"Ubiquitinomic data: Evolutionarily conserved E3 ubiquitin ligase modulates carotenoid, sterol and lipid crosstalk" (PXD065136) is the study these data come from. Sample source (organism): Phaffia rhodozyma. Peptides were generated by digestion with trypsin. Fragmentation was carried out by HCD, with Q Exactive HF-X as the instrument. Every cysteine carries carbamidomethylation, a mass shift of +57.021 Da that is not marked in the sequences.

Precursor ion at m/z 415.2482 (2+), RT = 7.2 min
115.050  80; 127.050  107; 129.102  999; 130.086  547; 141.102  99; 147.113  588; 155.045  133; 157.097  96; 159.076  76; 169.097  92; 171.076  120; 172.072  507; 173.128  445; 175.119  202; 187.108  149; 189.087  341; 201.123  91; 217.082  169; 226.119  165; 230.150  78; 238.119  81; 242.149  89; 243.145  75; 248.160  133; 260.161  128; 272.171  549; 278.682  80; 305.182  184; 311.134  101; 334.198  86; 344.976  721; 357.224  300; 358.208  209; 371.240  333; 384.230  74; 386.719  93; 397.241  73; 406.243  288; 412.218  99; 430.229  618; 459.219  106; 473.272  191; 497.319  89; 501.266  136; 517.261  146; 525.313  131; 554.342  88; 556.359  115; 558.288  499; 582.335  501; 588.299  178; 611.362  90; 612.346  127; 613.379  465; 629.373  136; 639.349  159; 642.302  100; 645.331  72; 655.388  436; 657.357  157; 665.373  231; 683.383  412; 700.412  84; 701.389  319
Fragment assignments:
mz,ion
129.102,y(1)-18
130.086,y(1)-17
147.113,y(1)
173.128,a(2)
201.123,b(2)
226.119,internal-PAG
230.150,y(2)-18
248.160,y(2)
305.182,y(3)
357.224,b(3)
358.208,y(4)-18
406.243,precursor-18^2
473.272,y(5)
497.319,a(5)
525.313,b(5)
554.342,a(6)
582.335,b(6)
611.362,y(6)-18
612.346,y(6)-17
629.373,y(6)
655.388,a(7)
665.373,b(7)-18
683.383,b(7)
Ranking:
- SLRPAGTK: 99%
Modified residues: none
Precursor error: +0.1 ppm
Bond coverage: 5 of 7
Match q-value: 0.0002
Protein: Steroid reductase required for elongation of the very long chain fatty acids (A0A0F7SXQ9)
Protein positions: 270-277
Order taken from the database: S1-L2, P4-A5